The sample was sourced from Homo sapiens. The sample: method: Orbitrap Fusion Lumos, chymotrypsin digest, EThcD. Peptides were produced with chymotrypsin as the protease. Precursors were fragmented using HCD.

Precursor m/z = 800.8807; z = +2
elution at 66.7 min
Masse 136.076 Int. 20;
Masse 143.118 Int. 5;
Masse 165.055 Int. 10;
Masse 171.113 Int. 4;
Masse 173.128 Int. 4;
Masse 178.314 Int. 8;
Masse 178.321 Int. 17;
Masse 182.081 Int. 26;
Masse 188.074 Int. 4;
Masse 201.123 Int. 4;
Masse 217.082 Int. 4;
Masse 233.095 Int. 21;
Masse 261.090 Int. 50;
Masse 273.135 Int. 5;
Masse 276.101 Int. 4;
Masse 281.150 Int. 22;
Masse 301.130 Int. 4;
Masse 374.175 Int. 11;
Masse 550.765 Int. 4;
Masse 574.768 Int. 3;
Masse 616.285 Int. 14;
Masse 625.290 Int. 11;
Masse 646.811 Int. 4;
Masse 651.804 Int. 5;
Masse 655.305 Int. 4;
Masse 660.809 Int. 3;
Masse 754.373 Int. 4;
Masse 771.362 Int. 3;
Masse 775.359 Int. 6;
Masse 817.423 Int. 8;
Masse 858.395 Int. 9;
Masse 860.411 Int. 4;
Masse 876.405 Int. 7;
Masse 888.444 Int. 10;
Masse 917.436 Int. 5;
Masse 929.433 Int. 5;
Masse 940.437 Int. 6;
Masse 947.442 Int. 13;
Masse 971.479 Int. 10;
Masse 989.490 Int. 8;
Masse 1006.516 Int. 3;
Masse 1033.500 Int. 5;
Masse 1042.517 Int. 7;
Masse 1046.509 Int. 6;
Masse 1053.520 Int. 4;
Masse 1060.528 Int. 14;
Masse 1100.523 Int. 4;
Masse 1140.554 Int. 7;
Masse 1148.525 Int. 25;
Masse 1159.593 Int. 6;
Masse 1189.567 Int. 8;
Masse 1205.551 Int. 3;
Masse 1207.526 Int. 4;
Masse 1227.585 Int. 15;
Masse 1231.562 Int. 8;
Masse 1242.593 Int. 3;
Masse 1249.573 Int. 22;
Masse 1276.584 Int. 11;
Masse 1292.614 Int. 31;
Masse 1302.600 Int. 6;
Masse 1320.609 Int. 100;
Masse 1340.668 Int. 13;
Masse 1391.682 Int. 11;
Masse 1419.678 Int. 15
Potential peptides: {"MELSSLRSEDTAVY": "99%"}
Modified residues: none
Chemical formula: C67H109N17O26S
Calculated mass: 1599.7450 Da
Share of listed intensity explained: 69%
Cleavages seen: 11 of 13
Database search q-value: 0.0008
Residues whose order the peaks leave open: M1-E2, S8-E9
Matched peaks: y(1) 182.081, y(2) 281.150, y(8) 940.437, y(9) 1053.520, y(10) 1140.554, y(11) 1227.585, y(12) 1340.668, b(2) 261.090, b(3) 374.175, b(7) 817.423, b(9) 1033.500, b(10) 1148.525, b(10)²⁺ 574.768, b(11) 1249.573, b(11)²⁺ 625.290, b(12) 1320.609, b(12)²⁺ 660.809, b(13) 1419.678, b(11)-H2O 1231.562, b(11)-H2O²⁺ 616.285, b(12)-H2O 1302.600, b(12)-H2O²⁺ 651.804, a(2) 233.095, a(12) 1292.614, a(13) 1391.682, AV-CO internal 143.118, AV internal 171.113, LS-CO internal 173.128, LS internal 201.123, SE internal 217.082, imm. Y 136.076